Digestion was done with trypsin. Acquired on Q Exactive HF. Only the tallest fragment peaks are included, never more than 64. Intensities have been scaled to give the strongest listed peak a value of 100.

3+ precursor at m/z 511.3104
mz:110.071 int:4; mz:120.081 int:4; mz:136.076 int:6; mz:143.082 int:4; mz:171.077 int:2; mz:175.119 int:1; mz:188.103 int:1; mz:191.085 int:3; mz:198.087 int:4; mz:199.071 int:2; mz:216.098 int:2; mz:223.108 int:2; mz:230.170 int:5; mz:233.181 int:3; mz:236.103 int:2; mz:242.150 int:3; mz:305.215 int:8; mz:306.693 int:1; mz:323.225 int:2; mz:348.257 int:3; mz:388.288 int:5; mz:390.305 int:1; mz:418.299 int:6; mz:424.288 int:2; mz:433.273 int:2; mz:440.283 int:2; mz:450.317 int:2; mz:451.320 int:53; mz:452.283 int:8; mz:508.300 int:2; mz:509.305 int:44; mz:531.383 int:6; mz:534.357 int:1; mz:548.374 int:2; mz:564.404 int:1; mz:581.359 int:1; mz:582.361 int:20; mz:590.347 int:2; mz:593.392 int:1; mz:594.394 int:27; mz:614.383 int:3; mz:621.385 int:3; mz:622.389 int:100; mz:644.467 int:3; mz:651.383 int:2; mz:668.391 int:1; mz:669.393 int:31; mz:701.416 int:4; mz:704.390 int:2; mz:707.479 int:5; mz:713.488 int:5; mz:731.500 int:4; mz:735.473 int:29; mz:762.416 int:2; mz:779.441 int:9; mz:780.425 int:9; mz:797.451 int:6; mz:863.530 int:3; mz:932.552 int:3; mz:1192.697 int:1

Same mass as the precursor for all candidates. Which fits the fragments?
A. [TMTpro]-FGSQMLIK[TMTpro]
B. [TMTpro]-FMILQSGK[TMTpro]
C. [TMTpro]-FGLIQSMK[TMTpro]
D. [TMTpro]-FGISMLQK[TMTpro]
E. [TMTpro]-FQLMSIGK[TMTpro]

Result: C, [TMTpro]-FGLIQSMK[TMTpro].

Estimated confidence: near certain
Annotation:
mz,ion
451.320,y1 +K[TMTpro]
582.361,y2 +M
669.393,y3 +S
797.451,y4 +Q
452.283,b1 +[TMTpro]-F
509.305,b2 +G
622.389,b3 +L
735.473,b4 +I
863.530,b5 +Q
651.383,y3-H2O
779.441,y4-H2O
780.425,y4-NH3
932.552,b6-H2O
424.288,a1
594.394,a3
707.479,a4
188.103,int(QS-CO)
198.087,int(QS-H2O)
216.098,int(QS)
242.150,int(IQ)
120.081,imm(F)
305.215,whole tag